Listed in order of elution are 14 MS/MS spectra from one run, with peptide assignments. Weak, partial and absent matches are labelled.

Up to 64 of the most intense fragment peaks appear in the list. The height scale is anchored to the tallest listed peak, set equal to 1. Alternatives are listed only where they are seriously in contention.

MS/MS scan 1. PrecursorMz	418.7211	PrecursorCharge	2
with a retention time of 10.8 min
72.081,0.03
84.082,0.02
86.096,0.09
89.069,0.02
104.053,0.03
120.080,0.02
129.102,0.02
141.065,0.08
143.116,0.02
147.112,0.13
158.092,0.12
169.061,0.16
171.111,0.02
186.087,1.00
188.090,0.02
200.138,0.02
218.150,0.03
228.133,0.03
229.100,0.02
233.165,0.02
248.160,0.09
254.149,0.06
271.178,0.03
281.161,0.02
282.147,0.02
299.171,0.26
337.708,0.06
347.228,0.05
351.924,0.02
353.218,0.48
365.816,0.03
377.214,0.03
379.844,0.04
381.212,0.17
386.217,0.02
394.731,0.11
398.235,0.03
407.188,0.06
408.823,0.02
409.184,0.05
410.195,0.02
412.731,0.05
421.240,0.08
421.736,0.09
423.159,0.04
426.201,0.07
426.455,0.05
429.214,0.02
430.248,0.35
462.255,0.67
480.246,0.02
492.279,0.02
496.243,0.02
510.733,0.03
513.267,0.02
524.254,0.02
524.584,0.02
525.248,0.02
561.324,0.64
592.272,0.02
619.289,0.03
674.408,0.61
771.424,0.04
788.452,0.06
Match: unidentified

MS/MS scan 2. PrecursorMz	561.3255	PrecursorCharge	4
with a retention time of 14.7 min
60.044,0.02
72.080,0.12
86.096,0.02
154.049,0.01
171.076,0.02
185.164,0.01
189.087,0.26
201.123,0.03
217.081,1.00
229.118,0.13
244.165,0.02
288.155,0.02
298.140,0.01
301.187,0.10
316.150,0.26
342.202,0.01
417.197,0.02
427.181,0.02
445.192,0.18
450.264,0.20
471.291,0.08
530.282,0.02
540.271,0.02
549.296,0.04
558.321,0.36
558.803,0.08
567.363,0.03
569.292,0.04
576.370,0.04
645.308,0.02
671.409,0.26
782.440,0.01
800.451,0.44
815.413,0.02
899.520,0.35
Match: IDLILTLDTQTRGKPYIGPK
Confidence: 25%
Not ruled out: SEEVDKNGKPLLFLSVPQIK at M+1 (confidence 15%); SEEVDKN(deam)GKPLLFLSVPQIK (confidence 10%)
Ions assigned for the leading candidate:
86.096,imm(L/I)
201.123,a2
229.118,b2
244.165,y2
301.187,y3
342.202,b3

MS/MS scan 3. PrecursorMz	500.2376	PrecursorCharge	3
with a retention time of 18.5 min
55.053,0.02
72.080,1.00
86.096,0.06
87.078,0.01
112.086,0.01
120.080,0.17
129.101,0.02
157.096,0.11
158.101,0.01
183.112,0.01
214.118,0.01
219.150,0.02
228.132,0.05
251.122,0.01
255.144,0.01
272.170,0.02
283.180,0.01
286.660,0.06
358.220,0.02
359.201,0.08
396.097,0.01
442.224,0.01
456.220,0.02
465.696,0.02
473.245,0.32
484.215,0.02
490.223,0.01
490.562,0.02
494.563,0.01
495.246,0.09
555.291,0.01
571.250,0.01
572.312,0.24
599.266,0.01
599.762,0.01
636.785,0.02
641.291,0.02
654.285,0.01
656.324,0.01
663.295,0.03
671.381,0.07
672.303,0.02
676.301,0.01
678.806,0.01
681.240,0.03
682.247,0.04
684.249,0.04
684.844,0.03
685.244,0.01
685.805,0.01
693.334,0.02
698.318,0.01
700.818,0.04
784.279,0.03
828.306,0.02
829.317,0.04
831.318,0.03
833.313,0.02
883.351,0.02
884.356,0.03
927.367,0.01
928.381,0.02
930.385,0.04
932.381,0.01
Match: VGATGEIFVVNSPR, carrying an iron(III) ion in place of three protons (+52.911 Da) at an undetermined site
Confidence: 90%
Not ruled out: n/a
Ions assigned:
72.080,imm(V)
86.096,imm(L/I)
112.086,imm(R-17)
120.080,imm(F)
129.101,a2
157.096,b2
158.101,b2 isotope
214.118,internal-VN
228.132,b3
255.144,y2-17
272.170,y2
286.660,y5^2+
359.201,y3
456.220,y4-17
473.245,y4
494.563,prec-17^3+
555.291,y5-17
572.312,y5
671.381,y6
681.240,b7
828.306,b8
927.367,b9

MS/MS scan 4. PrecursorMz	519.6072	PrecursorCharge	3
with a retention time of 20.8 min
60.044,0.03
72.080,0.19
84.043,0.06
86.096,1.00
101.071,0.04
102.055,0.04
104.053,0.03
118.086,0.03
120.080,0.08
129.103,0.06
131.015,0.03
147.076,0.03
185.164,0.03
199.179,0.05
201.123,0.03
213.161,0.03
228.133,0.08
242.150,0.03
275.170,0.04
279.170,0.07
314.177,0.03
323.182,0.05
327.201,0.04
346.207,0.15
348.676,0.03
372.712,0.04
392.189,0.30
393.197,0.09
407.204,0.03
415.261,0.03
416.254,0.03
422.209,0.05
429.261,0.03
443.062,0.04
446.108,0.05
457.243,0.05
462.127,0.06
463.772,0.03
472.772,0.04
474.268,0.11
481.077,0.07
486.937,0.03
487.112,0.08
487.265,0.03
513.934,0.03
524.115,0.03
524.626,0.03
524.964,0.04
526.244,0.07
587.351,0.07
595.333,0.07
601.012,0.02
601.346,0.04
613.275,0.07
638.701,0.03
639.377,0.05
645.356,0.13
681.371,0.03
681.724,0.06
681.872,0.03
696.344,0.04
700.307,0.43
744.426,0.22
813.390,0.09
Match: SSKITQVISSCFTR
Confidence: 75%
Not ruled out: n/a
Ions assigned:
60.044,a1
72.080,imm(V)
84.043,imm(Q-17)
86.096,imm(L/I)
101.071,imm(Q)
120.080,imm(F)
147.076,a2
185.164,internal-VI-28
201.123,internal-IS
213.161,internal-VI
228.133,internal-QV
275.170,a3
314.177,b6-18^2+
323.182,b6^2+
372.712,b7^2+
407.204,y7^2+
416.254,b4
429.261,b8^2+
463.772,b9-18^2+
472.772,b9^2+
513.934,prec-17^3+
526.244,y4
613.275,y5
645.356,b6
700.307,y6
744.426,b7
813.390,y7

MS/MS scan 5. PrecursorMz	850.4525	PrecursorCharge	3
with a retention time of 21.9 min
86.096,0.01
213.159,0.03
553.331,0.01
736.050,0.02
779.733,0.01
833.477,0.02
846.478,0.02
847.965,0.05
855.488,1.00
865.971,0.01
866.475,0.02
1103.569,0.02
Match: VLMPVHTDADIDKIQLEIQAGSR
Confidence: 50%
Not ruled out: n/a
Ions assigned:
86.096,imm(L/I)
213.159,b2
736.050,y20^3+
779.733,y21^3+
1103.569,y20^2+

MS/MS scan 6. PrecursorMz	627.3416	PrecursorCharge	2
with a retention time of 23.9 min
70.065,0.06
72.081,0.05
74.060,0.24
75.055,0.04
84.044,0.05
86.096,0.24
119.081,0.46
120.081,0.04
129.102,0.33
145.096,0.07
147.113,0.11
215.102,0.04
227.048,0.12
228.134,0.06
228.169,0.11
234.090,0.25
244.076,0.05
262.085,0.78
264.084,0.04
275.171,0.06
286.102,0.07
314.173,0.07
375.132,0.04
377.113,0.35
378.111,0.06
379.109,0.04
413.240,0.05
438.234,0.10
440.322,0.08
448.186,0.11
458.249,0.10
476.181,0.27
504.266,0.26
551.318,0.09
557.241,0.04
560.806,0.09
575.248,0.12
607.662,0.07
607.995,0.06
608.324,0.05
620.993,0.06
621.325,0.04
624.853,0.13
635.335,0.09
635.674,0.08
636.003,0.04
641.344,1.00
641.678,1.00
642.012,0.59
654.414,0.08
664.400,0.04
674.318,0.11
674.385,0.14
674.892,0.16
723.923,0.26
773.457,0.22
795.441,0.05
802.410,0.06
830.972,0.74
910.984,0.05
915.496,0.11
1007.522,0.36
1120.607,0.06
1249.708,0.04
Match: unassigned

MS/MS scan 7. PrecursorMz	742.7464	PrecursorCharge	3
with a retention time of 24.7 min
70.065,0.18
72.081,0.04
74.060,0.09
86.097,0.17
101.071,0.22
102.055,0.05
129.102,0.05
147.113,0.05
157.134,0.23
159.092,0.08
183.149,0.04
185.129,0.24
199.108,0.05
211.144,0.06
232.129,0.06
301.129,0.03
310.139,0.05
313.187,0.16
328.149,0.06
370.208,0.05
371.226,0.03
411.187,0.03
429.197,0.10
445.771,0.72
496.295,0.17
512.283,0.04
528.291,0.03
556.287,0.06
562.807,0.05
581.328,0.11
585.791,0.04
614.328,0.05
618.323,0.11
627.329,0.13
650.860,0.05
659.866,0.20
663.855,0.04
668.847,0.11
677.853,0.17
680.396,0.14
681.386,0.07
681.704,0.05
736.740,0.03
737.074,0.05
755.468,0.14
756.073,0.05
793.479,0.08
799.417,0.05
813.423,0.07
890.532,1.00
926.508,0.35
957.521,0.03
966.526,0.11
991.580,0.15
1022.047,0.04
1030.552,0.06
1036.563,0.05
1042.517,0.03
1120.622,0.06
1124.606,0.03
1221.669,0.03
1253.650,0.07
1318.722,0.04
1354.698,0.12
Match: ALQGWKELPTE(-h2o)TPLVSAYLK
Confidence: 40%
Not ruled out: ALQGWKELPT(-h2o)ETPLVSAYLK (confidence 40%)
Localization is not certain.
Ions assigned for the leading candidate:
70.065,imm(P)
72.081,imm(V)
74.060,y1^2+
86.097,imm(L/I)
101.071,imm(Q)
102.055,imm(E)
129.102,y1-18
147.113,y1
157.134,a2
159.092,imm(W)
183.149,internal-LP-28
185.129,b2
199.108,internal-PT
211.144,internal-LP
310.139,internal-PTE(-h2o)
313.187,b3
370.208,b4
371.226,internal-KEL
411.187,internal-PTE(-h2o)T
445.771,y8^2+
496.295,y9^2+
512.283,b9^2+
528.291,a5
556.287,b5
562.807,b10^2+
581.328,y5
618.323,b11^2+
650.860,y12^2+
668.847,b12^2+
680.396,y6
736.740,prec-18^3+
737.074,prec-18^3+ isotope
793.479,y7
813.423,b7
890.532,y8
926.508,b8
957.521,y17^2+
991.580,y9
1124.606,b10

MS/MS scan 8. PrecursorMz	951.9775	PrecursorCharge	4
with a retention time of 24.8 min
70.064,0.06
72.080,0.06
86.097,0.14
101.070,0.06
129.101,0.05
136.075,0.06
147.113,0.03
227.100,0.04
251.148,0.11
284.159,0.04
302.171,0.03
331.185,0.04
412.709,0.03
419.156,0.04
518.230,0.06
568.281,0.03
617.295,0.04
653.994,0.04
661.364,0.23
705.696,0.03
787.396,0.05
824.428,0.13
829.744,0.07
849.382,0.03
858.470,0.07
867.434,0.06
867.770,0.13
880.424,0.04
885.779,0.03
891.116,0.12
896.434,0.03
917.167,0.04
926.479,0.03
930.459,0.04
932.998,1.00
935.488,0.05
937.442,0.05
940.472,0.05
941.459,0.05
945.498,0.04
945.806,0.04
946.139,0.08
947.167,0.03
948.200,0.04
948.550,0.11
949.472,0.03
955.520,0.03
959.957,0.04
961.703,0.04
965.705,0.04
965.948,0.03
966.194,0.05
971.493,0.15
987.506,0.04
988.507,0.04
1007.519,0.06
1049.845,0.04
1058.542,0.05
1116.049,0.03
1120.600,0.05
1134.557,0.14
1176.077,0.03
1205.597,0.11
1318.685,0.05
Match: LHSMKEGIHAQ(deam)QKEPMIGVNQELAYFYPELFR
Confidence: 35%
Not ruled out: LHSMKEGIHAQQKEPMIGVN(deam)QELAYFYPELFR (confidence 15%); LHSMKEGIHAQQ(deam)KEPMIGVNQELAYFYPELFR (confidence 15%)
Localization is not certain.
Ions assigned for the leading candidate:
70.064,imm(P)
72.080,imm(V)
86.097,imm(L/I)
101.070,imm(Q)
136.075,imm(Y)
251.148,b2
331.185,y5^2+
617.295,b11^2+
653.994,b17^3+
661.364,y5
824.428,y6
829.744,b22^3+
867.434,b23^3+
867.770,b23^3+ isotope
891.116,b24^3+
971.493,y7
1058.542,b19^2+
1134.557,y8
1205.597,y9
1318.685,y10

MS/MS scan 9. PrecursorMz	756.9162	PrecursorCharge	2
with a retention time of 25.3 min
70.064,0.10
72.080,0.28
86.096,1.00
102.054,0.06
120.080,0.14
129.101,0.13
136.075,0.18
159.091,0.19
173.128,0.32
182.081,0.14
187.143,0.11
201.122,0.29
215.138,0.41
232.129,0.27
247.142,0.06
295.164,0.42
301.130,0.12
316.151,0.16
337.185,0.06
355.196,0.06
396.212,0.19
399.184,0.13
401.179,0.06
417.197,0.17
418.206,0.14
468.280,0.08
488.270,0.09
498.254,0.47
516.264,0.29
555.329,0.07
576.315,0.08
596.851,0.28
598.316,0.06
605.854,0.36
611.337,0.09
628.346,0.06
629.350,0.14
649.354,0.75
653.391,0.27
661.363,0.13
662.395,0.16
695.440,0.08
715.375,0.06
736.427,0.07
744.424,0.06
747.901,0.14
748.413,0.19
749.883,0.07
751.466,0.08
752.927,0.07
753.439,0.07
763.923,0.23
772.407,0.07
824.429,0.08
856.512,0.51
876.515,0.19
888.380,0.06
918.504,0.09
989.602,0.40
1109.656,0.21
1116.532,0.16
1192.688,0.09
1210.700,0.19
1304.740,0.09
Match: no reliable match

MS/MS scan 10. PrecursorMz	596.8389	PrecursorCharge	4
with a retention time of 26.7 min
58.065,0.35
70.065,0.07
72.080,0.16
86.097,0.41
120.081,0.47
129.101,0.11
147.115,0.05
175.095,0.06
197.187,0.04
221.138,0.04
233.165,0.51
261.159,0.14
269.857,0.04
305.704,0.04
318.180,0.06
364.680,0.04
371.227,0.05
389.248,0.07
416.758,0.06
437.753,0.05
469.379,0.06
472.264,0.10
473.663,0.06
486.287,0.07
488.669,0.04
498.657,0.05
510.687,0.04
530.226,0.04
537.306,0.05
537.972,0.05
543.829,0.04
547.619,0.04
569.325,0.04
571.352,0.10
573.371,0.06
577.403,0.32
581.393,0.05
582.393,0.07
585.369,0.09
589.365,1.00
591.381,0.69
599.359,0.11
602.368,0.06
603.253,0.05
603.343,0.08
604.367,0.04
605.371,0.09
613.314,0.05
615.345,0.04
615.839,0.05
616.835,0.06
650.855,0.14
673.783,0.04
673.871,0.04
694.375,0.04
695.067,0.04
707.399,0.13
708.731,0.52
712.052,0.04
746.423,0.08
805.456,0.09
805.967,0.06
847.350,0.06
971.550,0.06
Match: FLGDIKTPVLAAFLHGISN(deam)NKK
Confidence: 65%
Not ruled out: FLGDIKTPVLAAFLHGISNN(deam)KK (confidence 10%)
Localization is not certain.
Ions assigned for the leading candidate:
70.065,imm(P)
72.080,imm(V)
86.097,imm(L/I)
120.081,imm(F)
129.101,y1-18
147.115,y1
233.165,a2
261.159,b2
318.180,b3
389.248,y3
486.287,b9^2+
537.306,y15^3+
599.359,internal-PVLAAF
615.345,y11^2+
650.855,y12^2+
707.399,y13^2+
708.731,y20^3+
746.423,y21^3+
805.456,y15^2+
971.550,b9

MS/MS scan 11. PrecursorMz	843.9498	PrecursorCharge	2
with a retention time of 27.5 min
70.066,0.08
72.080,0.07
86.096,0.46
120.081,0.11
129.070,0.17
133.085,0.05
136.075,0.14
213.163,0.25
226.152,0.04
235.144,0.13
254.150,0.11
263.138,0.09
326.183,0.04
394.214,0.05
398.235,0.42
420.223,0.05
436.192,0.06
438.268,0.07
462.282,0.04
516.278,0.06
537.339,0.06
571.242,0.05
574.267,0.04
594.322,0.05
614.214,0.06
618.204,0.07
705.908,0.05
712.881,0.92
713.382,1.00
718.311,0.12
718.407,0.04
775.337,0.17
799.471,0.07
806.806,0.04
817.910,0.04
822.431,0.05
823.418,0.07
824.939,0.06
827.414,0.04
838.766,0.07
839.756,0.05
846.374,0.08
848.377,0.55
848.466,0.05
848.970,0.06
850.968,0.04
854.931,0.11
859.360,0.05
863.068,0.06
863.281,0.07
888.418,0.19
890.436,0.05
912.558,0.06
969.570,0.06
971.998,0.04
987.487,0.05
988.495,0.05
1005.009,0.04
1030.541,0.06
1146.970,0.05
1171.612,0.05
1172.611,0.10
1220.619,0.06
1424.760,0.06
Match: YVPGVALVLGFSEAHQ
Confidence: 90%
Not ruled out: n/a
Explained intensity: 55%; Specificity: one end was not made by the enzyme
Ions assigned:
70.066,imm(P)
72.080,imm(V)
86.096,imm(L/I)
120.081,imm(F)
136.075,imm(Y)
235.144,a2
254.150,internal-VPG
263.138,b2
438.268,internal-PGVAL
516.278,b5
537.339,internal-PGVALV
571.242,y5
712.881,y14^2+
713.382,y14^2+ isotope
718.311,y6
775.337,y7
799.471,b8
888.418,y8
912.558,b9
969.570,b10
987.487,y9
988.495,y9 isotope
1171.612,y11
1424.760,y14

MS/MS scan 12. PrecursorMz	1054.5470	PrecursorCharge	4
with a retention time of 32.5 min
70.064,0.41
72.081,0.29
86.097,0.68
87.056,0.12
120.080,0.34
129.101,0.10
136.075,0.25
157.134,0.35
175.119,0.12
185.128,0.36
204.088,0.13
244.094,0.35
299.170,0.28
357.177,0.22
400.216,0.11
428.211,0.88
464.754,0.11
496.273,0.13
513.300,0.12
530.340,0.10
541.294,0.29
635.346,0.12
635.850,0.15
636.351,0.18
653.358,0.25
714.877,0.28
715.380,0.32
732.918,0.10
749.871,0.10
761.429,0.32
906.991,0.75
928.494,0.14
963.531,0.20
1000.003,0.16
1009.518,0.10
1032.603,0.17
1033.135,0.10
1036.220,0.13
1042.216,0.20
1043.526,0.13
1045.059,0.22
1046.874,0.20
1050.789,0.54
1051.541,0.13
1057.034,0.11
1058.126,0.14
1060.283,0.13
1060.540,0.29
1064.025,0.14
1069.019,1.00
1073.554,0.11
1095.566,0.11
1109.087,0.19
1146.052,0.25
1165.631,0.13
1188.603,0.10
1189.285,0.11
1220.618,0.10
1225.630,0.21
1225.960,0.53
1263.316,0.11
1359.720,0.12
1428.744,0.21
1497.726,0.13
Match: ALNEIN(deam)QFYQKFPQYLQYLYQGPIVLNPWDQVKR
Confidence: 50%
Not ruled out: ALNEINQFYQ(deam)KFPQYLQYLYQGPIVLNPWDQVKR (confidence 15%); ALNEINQ(deam)FYQKFPQYLQYLYQGPIVLNPWDQVKR (confidence 15%)
Localization is not certain.
Ions assigned for the leading candidate:
70.064,imm(P)
72.081,imm(V)
86.097,imm(L/I)
87.056,imm(N)
120.080,imm(F)
136.075,imm(Y)
157.134,a2
175.119,y1
185.128,b2
244.094,internal-NE
299.170,b3
357.177,internal-LNE
400.216,a4
428.211,b4
464.754,y7^2+
513.300,a5
530.340,y4
541.294,b5
732.918,y12^2+
761.429,y13^2+
906.991,y15^2+
928.494,y7
963.531,y16^2+
1000.003,b16^2+
1045.059,y17^2+
1064.025,b17^2+
1095.566,y26^3+
1109.087,y18^2+
1165.631,y19^2+
1225.630,y29^3+
1225.960,y29^3+ isotope
1263.316,y30^3+
1359.720,y22^2+
1497.726,b12

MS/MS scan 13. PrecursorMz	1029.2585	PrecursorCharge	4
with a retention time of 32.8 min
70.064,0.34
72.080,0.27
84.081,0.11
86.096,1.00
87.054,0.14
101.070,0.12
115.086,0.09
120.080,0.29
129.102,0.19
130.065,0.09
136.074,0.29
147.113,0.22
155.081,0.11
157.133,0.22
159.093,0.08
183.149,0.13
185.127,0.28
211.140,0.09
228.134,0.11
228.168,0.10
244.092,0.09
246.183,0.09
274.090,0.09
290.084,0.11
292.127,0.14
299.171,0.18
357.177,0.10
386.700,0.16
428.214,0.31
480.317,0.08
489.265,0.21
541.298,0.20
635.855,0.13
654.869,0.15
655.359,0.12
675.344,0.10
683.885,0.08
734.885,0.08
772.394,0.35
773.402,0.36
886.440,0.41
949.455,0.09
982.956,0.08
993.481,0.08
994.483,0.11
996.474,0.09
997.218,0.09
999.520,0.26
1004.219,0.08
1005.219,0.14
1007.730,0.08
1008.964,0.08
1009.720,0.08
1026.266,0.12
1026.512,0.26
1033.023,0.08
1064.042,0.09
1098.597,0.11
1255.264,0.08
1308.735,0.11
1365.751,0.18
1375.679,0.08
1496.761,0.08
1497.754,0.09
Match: AN(deam)QC(cam)AVLIYTSGTVGPPKGVMLSHDNITWTAGAAARDNR
Confidence: 25%
Not ruled out: ANQC(cam)AVLIYTSGTVGPPKGVMLSHDN(deam)ITWTAGAAARDNR (confidence 15%); ANQC(cam)AVLIYTSGTVGPPKGVMLSHDNITWTAGAAARDN(deam)R (confidence 10%); IELLVGC(cam)IAELSEMEENMLLRHGENDFSVMYSTRK (confidence 10%)
Ions assigned for the leading candidate:
70.064,imm(P)
72.080,imm(V)
84.081,imm(K-17)
86.096,imm(L/I)
87.054,imm(N)
101.070,imm(Q)
136.074,imm(Y)
159.093,imm(W)
773.402,y7
999.520,b20-17^2+

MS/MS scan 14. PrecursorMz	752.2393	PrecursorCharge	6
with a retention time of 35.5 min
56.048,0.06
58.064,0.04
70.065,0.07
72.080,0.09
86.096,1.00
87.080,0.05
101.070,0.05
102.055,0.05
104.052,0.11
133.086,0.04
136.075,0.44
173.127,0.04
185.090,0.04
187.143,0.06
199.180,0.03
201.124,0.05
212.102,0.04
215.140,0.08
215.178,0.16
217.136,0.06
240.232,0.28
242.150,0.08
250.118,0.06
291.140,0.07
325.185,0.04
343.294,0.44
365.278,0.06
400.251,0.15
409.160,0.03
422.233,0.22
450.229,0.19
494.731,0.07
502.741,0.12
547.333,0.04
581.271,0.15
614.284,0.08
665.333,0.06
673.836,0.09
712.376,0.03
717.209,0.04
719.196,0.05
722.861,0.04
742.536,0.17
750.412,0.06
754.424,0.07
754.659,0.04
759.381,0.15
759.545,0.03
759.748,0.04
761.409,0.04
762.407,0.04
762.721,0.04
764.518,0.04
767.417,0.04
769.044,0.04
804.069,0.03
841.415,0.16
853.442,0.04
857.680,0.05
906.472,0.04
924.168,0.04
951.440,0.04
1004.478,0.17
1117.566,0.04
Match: IRNDDLNYIQTLLTVSLTLHLLQADEHTLPIAADLMTSSR at M+3
Confidence: 60%
Not ruled out: n/a
Ions assigned:
70.065,imm(P)
72.080,imm(V)
86.096,imm(L/I)
101.070,imm(Q)
102.055,imm(E)
104.052,imm(M)
136.075,imm(Y)
173.127,internal-TV-28
187.143,internal-TL-28
201.124,internal-TV
215.140,internal-TL
242.150,internal-IQ
291.140,y5^2+
450.229,y4
502.741,b8^2+
581.271,y5
614.284,b5
665.333,b11-17^2+
673.836,b11^2+
841.415,b7
951.440,y9
1004.478,b8
1117.566,b9

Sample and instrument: The proteins were cleaved with trypsin. Which fragmentation method? CID.